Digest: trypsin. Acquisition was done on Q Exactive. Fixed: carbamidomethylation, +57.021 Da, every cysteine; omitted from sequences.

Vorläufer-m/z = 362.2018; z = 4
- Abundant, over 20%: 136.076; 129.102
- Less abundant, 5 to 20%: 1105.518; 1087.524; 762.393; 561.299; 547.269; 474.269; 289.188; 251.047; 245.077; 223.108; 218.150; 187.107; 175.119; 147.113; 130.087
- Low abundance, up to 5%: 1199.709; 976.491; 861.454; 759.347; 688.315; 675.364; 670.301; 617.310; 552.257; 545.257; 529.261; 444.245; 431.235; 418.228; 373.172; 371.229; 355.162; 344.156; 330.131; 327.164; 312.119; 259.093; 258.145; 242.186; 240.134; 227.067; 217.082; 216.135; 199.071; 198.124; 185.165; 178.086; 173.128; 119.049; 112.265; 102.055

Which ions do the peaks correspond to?
147.113: y1+; 218.150: y2+; 289.188: y3+; 418.228: y4+; 547.269: y5+; 675.364: y6+; 762.393: y7+; 861.454: y8+; 431.235: y8++; 976.491: y9+; 1105.518: y10+; 617.310: y11++; 129.102: y1-H2O+; 130.087: y1-NH3+; 529.261: y5-H2O+; 1087.524: y10-H2O+; 185.165: a2+; 312.119: internal-EEA-H2O; 330.131: internal-EEA; 355.162: internal-KED-H2O; 371.229: internal-LKE; 373.172: internal-KED; 444.245: internal-VSKE; 102.055: imm E

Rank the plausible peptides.
VLKEDVSKEEAAK, 0.99